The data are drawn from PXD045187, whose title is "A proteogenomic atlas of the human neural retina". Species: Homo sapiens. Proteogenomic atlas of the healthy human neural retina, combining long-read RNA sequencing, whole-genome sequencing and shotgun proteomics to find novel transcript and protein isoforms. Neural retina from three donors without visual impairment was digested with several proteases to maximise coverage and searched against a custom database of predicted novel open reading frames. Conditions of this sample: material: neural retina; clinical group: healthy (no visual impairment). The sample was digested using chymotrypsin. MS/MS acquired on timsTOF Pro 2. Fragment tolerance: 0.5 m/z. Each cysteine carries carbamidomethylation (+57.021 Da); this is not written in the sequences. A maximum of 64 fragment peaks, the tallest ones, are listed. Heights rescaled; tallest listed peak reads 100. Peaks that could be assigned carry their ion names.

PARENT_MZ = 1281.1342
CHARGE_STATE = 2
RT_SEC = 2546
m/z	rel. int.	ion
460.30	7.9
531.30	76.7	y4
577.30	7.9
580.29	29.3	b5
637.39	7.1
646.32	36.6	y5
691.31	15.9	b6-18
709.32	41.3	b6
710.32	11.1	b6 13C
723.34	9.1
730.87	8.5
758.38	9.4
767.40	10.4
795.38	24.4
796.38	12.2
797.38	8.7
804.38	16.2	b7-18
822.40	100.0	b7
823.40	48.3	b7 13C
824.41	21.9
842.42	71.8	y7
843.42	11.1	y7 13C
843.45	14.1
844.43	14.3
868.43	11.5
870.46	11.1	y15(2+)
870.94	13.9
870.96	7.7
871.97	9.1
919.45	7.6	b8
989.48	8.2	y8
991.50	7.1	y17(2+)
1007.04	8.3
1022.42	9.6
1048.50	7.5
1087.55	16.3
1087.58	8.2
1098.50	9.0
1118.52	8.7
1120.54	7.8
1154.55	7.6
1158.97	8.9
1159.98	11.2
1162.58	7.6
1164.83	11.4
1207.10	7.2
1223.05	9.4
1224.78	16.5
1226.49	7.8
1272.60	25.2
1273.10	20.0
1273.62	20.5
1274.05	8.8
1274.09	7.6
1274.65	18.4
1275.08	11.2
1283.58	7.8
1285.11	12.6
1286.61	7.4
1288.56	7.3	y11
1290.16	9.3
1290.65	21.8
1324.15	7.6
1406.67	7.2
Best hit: SYVTEELPQLINANFPVDPQRM [near certain, 99%]
Mods: none | Molecular formula: C114H177N29O36S | Precursor mass error: -3.6 ppm | Protein: S-formylglutathione hydrolase (ESD, P10768) | Protein positions: 122-143 | Organism: Homo sapiens | Measured neutral mass: 2560.254 Da | Cleavage: one end was not made by the enzyme | Order taken from the database: S1-E5, Q9-I11, N12-N14, P16-V17, P19-M22